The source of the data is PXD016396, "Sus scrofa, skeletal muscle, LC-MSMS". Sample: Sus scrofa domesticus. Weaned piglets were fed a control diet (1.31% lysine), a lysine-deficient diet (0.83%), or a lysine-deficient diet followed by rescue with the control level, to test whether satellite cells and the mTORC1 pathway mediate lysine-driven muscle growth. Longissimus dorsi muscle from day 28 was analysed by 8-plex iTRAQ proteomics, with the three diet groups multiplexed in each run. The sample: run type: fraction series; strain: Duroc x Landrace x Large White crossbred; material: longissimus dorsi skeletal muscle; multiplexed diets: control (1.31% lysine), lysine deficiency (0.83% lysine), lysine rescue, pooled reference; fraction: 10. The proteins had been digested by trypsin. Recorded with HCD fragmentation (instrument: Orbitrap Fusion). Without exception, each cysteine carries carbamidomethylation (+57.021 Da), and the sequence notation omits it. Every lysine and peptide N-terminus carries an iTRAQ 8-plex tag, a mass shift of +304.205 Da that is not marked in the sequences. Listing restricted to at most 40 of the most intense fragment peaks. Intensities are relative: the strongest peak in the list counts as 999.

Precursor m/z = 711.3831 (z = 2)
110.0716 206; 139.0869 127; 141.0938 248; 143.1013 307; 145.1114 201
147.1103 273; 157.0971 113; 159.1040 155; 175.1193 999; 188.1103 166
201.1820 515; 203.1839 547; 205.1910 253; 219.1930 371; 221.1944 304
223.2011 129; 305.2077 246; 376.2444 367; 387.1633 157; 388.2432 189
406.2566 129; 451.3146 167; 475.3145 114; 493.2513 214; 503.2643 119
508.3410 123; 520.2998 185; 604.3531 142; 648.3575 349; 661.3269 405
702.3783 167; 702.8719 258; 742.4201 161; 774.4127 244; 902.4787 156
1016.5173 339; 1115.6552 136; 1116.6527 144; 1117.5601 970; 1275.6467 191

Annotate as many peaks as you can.
175.1193 = y1 +R; 503.2643 = y4 +VND; 661.3269 = y6 +GT; 774.4127 = y7 +I; 902.4787 = y8 +Q; 1016.5173 = y9 +N; 406.2566 = b1 +T; 520.2998 = b2 +N; 648.3575 = b3 +Q; 387.1633 = y3-NH3; 702.3783 = parent-H2O²⁺; 702.8719 = parent-NH3²⁺

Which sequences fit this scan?
TNQIGTVNDR
Confidence: 0.99

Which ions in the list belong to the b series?
b1, b2 and b3.

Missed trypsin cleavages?
Zero missed sites.